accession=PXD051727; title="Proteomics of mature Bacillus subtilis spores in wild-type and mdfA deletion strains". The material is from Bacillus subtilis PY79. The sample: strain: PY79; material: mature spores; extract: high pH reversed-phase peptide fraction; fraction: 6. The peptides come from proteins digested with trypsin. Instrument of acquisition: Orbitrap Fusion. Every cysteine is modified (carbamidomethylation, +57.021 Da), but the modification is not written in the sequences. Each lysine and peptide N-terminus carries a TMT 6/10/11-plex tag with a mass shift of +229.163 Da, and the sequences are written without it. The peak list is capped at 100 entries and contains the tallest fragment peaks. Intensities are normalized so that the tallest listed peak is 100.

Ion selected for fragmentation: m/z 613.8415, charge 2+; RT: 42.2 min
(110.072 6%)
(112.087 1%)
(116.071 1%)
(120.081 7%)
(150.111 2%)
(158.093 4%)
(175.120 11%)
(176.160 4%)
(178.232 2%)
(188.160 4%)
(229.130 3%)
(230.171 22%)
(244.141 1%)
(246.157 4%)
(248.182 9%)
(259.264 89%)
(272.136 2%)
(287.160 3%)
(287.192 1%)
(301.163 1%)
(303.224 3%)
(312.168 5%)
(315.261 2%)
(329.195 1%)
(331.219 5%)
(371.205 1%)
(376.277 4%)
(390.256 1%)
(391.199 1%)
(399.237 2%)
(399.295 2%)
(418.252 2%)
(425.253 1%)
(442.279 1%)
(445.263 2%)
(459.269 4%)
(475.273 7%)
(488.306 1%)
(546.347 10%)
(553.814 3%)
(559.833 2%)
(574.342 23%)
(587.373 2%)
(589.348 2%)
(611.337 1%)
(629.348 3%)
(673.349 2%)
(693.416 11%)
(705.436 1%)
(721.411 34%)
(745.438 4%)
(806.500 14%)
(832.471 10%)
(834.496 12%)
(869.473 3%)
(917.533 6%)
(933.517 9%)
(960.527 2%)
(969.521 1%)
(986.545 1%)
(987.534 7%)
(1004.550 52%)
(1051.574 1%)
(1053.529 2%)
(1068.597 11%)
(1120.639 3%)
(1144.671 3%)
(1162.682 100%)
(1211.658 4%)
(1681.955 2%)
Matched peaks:
112.087	imm R-NH3
120.081	imm F
158.093	y1-NH3
175.120	y1
229.130	y2-NH3
230.171	tag ion
246.157	y2
303.224	a1
329.195	y3-CH4SO
331.219	b1
390.256	a2
391.199	internal SGVF
418.252	b2
442.279	y4-CH4SO
475.273	b3
546.347	a4
574.342	b4
589.348	y5-CH4SO
693.416	a5
721.411	b5
745.438	y7-CH4SO
806.500	a6
832.471	y8-CH4SO
834.496	b6
917.533	b7-CH4SO
Matches:
#1 TSGVFIM[Oxidation]AR - near certain
Mods: oxidation on M7 | Calculated monoisotopic mass: 1225.6692 Da | Precursor mass error: -0.6 ppm | Explained intensity: 35% | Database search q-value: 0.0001 | Organism: Bacillus subtilis | Order not shown by the fragments: none